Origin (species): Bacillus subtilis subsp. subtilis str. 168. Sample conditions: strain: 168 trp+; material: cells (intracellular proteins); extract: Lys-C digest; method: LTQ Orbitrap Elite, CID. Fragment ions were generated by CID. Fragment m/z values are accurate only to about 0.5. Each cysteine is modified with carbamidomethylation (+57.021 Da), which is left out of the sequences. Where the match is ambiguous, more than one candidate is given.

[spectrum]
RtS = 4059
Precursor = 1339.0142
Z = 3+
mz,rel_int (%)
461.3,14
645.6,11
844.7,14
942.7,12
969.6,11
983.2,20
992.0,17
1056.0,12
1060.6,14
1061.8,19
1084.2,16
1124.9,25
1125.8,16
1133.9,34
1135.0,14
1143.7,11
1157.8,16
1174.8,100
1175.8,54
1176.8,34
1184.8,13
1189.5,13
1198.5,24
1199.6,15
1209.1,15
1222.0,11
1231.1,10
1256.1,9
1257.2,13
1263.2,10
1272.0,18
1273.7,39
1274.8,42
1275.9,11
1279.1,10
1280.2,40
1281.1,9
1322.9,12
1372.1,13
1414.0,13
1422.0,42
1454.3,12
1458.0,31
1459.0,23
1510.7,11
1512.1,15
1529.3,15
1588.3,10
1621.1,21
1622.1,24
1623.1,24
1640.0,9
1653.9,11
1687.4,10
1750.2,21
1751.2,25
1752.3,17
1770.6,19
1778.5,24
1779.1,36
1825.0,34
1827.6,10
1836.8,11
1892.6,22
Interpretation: VIGVGGGGNNAVNRMIEN(deam)EVQGVEYIAVNTDAQALNLSK
Certainty: unlikely
Close rivals: VIGVGGGGNNAVNRMIENEVQ(deam)GVEYIAVNTDAQALNLSK [unlikely]; VIGVGGGGN(deam)NAVNRMIENEVQGVEYIAVNTDAQALNLSK [unlikely]; VIGVGGGGNN(deam)AVNRMIENEVQGVEYIAVNTDAQALNLSK [unlikely]
The doubt is over which residue is modified.
Interpreted peaks, taking the likeliest candidate: 1174.8 y11 | 1175.8 y11 M+1 | 1273.7 y12 | 1133.9 b23²⁺ | 1458.0 y14 | 1124.9 b23-H2O²⁺ | 1751.2 y16 M+1 | 1622.1 b32²⁺ | 1198.5 b24²⁺ | 1459.0 y14 M+1 | 1750.2 y16 | 1621.1 y15 | 992.0 b20²⁺ | 1084.2 b22²⁺ | 844.7 y8 | 1060.6 y10 | 461.3 y4 | 1372.1 b27²⁺ | 1189.5 y22²⁺ or b24-H2O²⁺ | 645.6 y6